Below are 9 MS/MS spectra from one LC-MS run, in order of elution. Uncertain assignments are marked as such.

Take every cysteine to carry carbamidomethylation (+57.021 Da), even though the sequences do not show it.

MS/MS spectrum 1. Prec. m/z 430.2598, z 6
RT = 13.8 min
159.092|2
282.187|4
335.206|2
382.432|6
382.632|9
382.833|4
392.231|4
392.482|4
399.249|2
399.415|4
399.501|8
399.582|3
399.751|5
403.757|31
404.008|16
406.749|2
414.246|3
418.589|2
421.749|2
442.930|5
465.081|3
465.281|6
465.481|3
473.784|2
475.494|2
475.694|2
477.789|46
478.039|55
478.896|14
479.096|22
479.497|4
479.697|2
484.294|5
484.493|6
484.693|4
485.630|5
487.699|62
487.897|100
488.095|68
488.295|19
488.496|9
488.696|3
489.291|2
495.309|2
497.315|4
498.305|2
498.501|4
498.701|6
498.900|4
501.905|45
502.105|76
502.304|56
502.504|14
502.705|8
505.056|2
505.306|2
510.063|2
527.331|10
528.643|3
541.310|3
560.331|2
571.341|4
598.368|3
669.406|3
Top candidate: AAIREKPVKEKAARTKPAAAKRW (highly likely, 90%)
Modifications: none; Calculated mass: 2575.5187 Da; Protein's organism: Chlamydomonas reinhardtii; Neutral mass: 2575.515 Da; Order not fixed by the main ion series: A1-E5, P7-V8, A12-A19, K21-W23
Assigned peaks:
ion	m/z
y13+++	485.630
y12+++	442.930
y15+++	571.341
b9++	497.315
b6+	669.406
y14+++	528.643
b5+	541.310
y3+	489.291
b6++	335.206
y4+	560.331
W immonium	159.092

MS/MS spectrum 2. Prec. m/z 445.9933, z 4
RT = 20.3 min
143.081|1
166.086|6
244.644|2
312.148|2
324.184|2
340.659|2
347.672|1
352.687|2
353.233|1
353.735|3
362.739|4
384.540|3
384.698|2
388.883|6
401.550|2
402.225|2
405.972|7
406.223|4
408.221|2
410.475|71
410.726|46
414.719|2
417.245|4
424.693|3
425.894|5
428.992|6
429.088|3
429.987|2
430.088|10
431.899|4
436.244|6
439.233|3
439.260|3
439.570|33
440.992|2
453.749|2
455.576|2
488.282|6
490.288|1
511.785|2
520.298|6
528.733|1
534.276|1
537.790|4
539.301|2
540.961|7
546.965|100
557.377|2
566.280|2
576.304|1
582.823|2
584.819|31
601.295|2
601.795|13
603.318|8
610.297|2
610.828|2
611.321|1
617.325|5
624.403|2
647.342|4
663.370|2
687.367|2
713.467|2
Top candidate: AAPAADKPKQVSEAERL (more likely than not, 80%); else another sequence or form (less likely, 20%)
Neutral mass: 1779.944 Da
Assigned peaks:
ion	m/z
y15+++	546.965
y15++++	410.475
y15++++ 13C	410.726
b12+++	388.883
y4+	488.282
y5+	617.325
b13+++	431.899
b13++	647.342
y3+	417.245
b11++	539.301
b14+++	455.576
y4++	244.644
b12++	582.823
b2+	143.081

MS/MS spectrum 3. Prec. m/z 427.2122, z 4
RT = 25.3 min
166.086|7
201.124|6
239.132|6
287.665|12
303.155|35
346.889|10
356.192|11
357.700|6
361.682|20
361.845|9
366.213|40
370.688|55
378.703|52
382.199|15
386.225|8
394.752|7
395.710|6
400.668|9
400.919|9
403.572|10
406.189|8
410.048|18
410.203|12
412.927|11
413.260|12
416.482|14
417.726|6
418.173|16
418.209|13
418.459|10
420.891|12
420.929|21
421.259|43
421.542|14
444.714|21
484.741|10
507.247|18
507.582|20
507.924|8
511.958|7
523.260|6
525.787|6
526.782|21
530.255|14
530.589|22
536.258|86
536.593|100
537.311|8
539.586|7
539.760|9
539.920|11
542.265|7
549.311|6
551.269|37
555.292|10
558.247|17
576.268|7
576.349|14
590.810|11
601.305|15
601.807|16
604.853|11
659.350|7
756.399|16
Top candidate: VSRFN(deam)GGVAPDHSKSF (about even, 45%); else another sequence or form (about even, 55%)
Neutral mass: 1704.820 Da
Assigned peaks:
ion	m/z
y15+++ 13C	536.593
y15+++	536.258
b11++	551.269
b5++	303.155
y8++	444.714
y14+++ 13C	507.582
y14+++	507.247
y12+++	406.189
b11-H2O++	542.265
y1+	166.086

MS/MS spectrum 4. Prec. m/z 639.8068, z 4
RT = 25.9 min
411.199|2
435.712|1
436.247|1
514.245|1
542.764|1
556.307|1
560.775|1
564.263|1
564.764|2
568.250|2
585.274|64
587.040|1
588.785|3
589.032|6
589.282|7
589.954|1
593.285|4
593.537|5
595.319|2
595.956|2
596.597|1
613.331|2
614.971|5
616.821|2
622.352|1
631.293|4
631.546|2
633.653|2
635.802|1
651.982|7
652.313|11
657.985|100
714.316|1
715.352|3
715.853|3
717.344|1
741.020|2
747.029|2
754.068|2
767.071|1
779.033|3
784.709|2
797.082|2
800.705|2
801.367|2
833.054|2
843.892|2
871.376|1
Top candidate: RAAGGGDERQEGGGGRRGAEELANW (highly likely, 90%)
Modifications: none; Calculated mass: 2555.1974 Da; Protein's organism: Chlamydomonas reinhardtii; Neutral mass: 2555.198 Da; Order not fixed by the main ion series: A2-D7, Q10-E11, G12-N24
Assigned peaks:
ion	m/z
y18+++	657.985
b7+	585.274
y17+++	614.971
y14++ 13C	715.853
y14++	715.352
b24+++	784.709
b7-NH3+	568.250
b11++ 13C	564.764
y24+++	800.705
b8+	714.316
b11++	564.263
b9++	435.712

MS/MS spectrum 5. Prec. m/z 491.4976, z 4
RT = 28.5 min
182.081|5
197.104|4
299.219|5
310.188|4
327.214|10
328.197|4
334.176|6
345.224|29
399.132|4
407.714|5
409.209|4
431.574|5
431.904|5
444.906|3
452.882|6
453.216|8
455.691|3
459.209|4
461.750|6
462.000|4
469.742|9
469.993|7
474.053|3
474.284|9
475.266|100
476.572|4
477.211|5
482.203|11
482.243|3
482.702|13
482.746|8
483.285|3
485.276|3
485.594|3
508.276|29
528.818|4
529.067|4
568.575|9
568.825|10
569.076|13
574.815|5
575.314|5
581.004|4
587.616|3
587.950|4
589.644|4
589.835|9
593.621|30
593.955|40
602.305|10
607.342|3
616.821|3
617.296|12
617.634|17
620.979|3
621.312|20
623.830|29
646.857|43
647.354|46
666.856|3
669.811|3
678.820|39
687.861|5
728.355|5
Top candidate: LASM(ox)TRGTHAANEVVDKF (highly likely, 85%); else another sequence or form (less likely, 15%)
Modifications: oxidation on M4; Calculated mass: 1961.9629 Da; Protein's organism: Chlamydomonas reinhardtii; Neutral mass: 1961.961 Da; Order not fixed by the main ion series: S3-E13, D16-F18
Assigned peaks:
ion	m/z
y16+++ 13C	593.955
b13++	678.820
y16+++	593.621
y4+	508.276
y17+++ 13C	617.634
y17+++	617.296
b13+++ 13C	453.216
b13+++	452.882
b14++	728.355
y3+	409.209
b13-H2O++	669.811
y5+	607.342

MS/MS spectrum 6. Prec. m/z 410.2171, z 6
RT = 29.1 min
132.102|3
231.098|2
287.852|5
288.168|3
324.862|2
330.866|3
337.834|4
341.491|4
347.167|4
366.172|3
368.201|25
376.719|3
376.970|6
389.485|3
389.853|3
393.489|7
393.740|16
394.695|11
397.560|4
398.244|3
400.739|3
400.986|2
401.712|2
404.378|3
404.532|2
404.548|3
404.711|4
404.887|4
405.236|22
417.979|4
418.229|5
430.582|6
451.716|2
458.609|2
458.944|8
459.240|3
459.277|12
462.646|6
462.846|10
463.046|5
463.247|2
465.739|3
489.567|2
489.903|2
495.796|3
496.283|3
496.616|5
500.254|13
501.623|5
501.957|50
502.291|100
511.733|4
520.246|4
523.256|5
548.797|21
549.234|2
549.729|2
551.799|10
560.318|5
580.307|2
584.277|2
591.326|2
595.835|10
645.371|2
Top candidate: SIRCRDNHGAVAEEALRRAKF (highly likely, 90%)
Modifications: only the fixed ones; Calculated mass: 2455.2615 Da; Protein's organism: Chlamydomonas reinhardtii; Neutral mass: 2455.259 Da; Order not fixed by the main ion series: S1-D6, A15-F21
Assigned peaks:
ion	m/z
b6++	394.695
y10++	595.835
y9-NH3++	551.799
y11+++	430.582
y7+++	287.852
y9++	560.318
b8+++	347.167
b8-NH3++	511.733
y10+++	397.560
b8++	520.246
y8+++	330.866
b9+++	366.172
y8++	495.796
b10+++	389.853
b13+++ 13C	489.903
b10++	584.277
b7++	451.716
b13+++	489.567
y11++	645.371

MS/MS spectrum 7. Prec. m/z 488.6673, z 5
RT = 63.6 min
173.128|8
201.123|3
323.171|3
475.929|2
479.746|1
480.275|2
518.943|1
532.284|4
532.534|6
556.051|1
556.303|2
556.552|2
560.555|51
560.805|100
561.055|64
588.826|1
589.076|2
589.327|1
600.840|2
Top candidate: SIISIKQDEDKIVPIDDHKVF (less likely, 25%); else another sequence or form (more likely than not, 75%)
Neutral mass: 2438.300 Da
Assigned peaks:
ion	m/z
a2+	173.128
b2+	201.123
y5++	323.171
y12+++	475.929
y13+++	518.943

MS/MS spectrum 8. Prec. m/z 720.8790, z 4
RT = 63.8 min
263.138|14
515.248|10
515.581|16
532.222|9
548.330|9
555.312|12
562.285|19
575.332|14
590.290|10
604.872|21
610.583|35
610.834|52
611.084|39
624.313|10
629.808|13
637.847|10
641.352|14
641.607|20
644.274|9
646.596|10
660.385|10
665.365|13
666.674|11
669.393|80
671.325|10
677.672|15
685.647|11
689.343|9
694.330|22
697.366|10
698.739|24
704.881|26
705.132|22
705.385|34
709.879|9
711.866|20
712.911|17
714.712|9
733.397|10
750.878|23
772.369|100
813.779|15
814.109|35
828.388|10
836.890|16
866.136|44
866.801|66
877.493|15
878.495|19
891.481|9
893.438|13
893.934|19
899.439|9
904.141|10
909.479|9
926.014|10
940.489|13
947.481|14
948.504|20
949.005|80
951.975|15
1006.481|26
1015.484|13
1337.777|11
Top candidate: AVEKRITSPLLEPSSIEKIM(ox)EIDEH (highly likely, 90%)
Modifications: oxidation on M20; Calculated mass: 2879.4950 Da; Protein's organism: Chlamydomonas reinhardtii; Neutral mass: 2879.487 Da; Order not fixed by the main ion series: A1-V2, E3-L10, P13-E17, K18-D23, E24-H25
Assigned peaks:
ion	m/z
y13++	772.369
b12++	669.393
b23+++	866.136
parent-CH4SO++++ 13C2	705.385
parent-CH4SO++++	704.881
parent-CH4SO++++ 13C	705.132
b11++	604.872
y15++ 13C	893.934
y14++	836.890
y13+++ 13C	515.581
y15++	893.438
b12+	1337.777
y11-H2O++	671.325
y13+++	515.248
b17++	926.014
y23+++	904.141
b10++	548.330

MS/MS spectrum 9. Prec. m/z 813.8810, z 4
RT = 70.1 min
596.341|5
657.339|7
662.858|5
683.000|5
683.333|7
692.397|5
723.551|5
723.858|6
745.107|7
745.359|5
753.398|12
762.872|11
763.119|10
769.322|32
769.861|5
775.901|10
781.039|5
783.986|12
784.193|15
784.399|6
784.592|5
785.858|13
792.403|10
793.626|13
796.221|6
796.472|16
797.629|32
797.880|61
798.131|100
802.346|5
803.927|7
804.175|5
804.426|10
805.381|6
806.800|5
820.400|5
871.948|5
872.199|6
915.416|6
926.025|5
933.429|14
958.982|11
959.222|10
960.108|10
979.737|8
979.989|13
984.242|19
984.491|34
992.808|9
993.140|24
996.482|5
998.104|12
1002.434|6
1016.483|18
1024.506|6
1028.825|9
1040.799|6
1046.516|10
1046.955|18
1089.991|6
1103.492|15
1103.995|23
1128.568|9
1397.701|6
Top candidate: GM(ox)LVTCDAGREDRAGDEATALIEEHYDKL isolated at M+1 (highly likely, 90%)
Modifications: oxidation on M2; Calculated mass: 3250.4871 Da; Protein's organism: Chlamydomonas reinhardtii; Neutral mass: 3251.495 Da (M+1 peak); Order not fixed by the main ion series: G1-M2, L3-D7, A8-A20, E23-D27
Assigned peaks:
ion	m/z
parent-CH4SO++++ 13C2	798.131
parent-CH4SO++++ 13C	797.880
parent-CH4SO++++	797.629
b21++ 13C	1103.995
b20++	1046.955
y27+++	1016.483
b21++	1103.492
y7+	933.429
b27+++	998.104
y8+	1046.516
y5-H2O+	657.339
y7-H2O+	915.416
b28+++	1040.799
b19-H2O++	1002.434
y22+++	820.400

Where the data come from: Derived from Chlamydomonas reinhardtii. Conditions of this sample: run type: fraction series; strain: UTEX 90; material: whole-cell native extract; treatment: DSSO crosslinking (0.5 mM, 1 hour); extract: size exclusion chromatography fraction of native extract; fraction: SEC fraction 16. Proteolysis was carried out with chymotrypsin. Which instrument and fragmentation? Orbitrap Fusion Lumos and CID.